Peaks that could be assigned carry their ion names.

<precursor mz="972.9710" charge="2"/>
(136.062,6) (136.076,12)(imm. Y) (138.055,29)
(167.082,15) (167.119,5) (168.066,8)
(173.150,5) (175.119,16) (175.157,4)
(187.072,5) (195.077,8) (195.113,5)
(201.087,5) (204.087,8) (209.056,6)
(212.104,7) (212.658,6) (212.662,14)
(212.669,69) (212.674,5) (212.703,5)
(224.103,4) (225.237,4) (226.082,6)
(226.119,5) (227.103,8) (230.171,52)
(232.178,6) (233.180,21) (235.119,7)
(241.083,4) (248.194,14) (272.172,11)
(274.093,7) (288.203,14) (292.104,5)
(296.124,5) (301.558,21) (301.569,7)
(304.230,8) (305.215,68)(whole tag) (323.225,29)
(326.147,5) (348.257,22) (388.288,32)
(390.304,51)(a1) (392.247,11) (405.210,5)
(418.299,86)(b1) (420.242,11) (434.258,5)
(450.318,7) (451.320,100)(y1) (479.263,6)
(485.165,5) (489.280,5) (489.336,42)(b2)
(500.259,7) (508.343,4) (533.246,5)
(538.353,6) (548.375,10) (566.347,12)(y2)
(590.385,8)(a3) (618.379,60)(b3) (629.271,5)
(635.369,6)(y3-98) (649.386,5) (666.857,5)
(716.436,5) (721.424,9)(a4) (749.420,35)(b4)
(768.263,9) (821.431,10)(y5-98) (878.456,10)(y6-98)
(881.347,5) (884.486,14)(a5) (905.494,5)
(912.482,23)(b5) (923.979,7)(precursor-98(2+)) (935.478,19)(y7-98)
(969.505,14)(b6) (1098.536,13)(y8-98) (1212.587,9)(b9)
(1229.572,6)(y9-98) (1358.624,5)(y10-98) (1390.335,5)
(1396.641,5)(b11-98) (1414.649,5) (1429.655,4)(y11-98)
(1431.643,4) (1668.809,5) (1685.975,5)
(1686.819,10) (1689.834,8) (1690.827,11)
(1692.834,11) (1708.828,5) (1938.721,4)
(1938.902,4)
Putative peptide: [TMTpro]-LAEMYGGGES[Phospho]DK[TMTpro]
Confidence: very strong
Next best: none in contention
Modified residues: a TMTpro tag on the N-terminus, phosphorylation on S10 and a TMTpro tag on K12
Theoretical neutral mass: 1943.9197 Da
Cleavages seen: 9 of 11
From protein: Cadherin-10 (Cdh10, P70408)
Protein's organism: Mus musculus
Precursor neutral mass: 1943.927 Da

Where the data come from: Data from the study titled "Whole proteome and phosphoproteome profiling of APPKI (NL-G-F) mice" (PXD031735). In terms of species, the sample is from Mus musculus. Sample details: material: brain. Proteins were digested with trypsin. Instrument: Q Exactive HF (fragmentation by HCD).